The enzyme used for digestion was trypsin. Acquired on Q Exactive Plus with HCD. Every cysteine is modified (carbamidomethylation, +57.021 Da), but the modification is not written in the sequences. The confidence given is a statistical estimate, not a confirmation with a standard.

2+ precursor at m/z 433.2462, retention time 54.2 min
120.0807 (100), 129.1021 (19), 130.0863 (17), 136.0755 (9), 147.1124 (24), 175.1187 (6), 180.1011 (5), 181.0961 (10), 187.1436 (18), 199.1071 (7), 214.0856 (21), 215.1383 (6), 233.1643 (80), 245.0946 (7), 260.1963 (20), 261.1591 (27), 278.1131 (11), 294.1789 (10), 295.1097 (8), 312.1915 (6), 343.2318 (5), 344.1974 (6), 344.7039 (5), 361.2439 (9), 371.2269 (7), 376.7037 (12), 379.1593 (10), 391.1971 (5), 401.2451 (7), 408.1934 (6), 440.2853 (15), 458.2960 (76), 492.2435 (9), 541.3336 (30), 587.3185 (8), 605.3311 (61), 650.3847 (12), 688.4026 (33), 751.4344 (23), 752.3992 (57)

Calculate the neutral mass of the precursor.
Computed: 864.478 Da. Method: (m/z − 1.00728) × 2.

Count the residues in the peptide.
The peptide is 7 residues long.

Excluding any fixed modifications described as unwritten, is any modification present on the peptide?
Modified: yes (oxidation on M3).

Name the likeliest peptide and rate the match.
{"LFM(ox)PTIK": "99%"}

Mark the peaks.
120.0807  immonium F
129.1021  y1-H2O
130.0863  y1-NH3
147.1124  y1
181.0961  PT-H2O internal
187.1436  TI-CO internal
199.1071  PT internal
215.1383  TI internal
233.1643  a2
245.0946  M(ox)P internal
260.1963  y2
261.1591  b2
294.1789  PTI-H2O internal
295.1097  FM(ox) internal
312.1915  PTI internal
343.2318  y3-H2O
344.1974  b3-CH4SO
344.7039  y6-CH4SO^2
361.2439  y3
376.7037  y6^2
401.2451  parent-CH4SO^2
408.1934  b3
440.2853  y4-H2O
458.2960  y4
541.3336  y5-CH4SO
587.3185  y5-H2O
605.3311  y5
688.4026  y6-CH4SO
752.3992  y6

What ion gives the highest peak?
What appears at m/z 120.0807 is immonium F, namely the immonium ion of phenylalanine.

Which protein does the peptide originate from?
Uncharacterized protein (AXG93_3856s1250, A0A176VXW9), residues 630 to 636; the same sequence is also encoded elsewhere (other genes: 1).

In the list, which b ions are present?
b2 and b3.

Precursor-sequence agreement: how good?
m/z calculated: 433.2462. Resulting error: -0.1 ppm.